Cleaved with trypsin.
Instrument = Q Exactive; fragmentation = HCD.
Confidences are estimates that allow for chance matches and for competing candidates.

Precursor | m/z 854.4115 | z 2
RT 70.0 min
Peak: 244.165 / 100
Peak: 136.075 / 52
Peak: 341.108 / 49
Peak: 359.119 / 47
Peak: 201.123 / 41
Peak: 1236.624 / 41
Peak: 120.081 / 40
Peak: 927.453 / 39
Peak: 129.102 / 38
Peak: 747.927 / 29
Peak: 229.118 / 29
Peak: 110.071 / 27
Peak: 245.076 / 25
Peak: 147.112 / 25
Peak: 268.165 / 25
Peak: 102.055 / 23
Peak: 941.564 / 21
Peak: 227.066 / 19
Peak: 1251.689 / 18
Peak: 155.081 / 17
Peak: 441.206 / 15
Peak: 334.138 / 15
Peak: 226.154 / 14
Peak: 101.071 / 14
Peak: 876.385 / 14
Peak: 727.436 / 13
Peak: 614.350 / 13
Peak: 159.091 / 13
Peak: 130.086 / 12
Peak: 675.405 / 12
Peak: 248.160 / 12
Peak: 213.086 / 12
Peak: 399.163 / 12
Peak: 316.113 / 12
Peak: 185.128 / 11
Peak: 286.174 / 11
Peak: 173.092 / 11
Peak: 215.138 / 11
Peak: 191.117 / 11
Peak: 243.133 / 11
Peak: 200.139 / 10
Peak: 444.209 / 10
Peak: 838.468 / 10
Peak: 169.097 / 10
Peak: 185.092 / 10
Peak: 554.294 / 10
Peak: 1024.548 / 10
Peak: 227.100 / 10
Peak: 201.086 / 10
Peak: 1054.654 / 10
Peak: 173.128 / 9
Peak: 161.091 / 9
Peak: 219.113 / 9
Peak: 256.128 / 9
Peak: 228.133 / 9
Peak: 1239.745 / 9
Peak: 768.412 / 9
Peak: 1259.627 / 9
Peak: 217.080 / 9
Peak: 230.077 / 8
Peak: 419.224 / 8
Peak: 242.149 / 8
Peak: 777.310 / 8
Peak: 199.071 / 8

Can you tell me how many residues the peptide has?
Length: 14 residues.

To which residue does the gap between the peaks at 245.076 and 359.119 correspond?
The residue mass of asparagine (N) is 114.043, which matches the gap of 114.043.

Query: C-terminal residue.
K (lysine).

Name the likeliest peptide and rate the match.
EDNLPDWYSQVITK (prob. 99%)

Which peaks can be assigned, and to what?
147.11 = y1, 248.16 = y2, 675.41 = y6, 838.47 = y7, 1024.55 = y8, 1236.62 = y10, 245.08 = b2, 359.12 = b3, 129.10 = y1-H2O, 130.09 = y1-NH3, 227.07 = b2-H2O, 341.11 = b3-H2O, 102.06 = a1, 217.08 = a2, 399.16 = internal-PDW, 101.07 = Imm-Q, 136.08 = Imm-Y, 159.09 = Imm-W